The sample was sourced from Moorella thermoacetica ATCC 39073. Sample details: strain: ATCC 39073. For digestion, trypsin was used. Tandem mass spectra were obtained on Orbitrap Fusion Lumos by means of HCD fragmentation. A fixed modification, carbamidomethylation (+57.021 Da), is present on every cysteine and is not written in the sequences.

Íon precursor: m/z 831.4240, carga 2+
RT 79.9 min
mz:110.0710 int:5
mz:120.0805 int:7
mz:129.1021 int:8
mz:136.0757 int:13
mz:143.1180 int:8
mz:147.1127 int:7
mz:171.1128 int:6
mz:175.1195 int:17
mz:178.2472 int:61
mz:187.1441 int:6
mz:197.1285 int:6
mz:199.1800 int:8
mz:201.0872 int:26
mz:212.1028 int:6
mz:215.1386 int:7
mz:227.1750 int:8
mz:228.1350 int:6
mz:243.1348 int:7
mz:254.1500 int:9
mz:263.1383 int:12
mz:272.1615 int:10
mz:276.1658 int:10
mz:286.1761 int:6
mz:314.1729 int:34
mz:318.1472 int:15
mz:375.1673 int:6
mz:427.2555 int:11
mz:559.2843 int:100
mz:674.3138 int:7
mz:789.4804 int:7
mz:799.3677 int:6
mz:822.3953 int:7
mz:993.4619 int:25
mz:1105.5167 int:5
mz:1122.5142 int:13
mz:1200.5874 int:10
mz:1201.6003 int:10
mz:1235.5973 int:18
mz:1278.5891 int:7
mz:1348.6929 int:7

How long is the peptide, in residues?
The peptide has 15 residues.

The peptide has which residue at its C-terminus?
R, that is, arginine.

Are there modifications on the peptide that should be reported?
No.

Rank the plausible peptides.
AEIILEGYVDPGETR
Estimated confidence: 99%

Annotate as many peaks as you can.
immonium Y at 136.0757 | y1 at 175.1195 | internal II-CO at 199.1800 | b2 at 201.0872 | internal EI-CO at 215.1386 | internal II at 227.1750 | internal EI at 243.1348 | internal YV at 263.1383 | y2 at 276.1658 | a3 at 286.1761 | b3 at 314.1729 | b4 at 427.2555 | y5 at 559.2843 | y6 at 674.3138 | y9 at 993.4619 | y10 at 1122.5142 | y11 at 1235.5973 | y12 at 1348.6929

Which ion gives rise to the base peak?
Ion: y5. m/z: 559.2843. Corresponds to the last 5 residues (PGETR), charge 1+.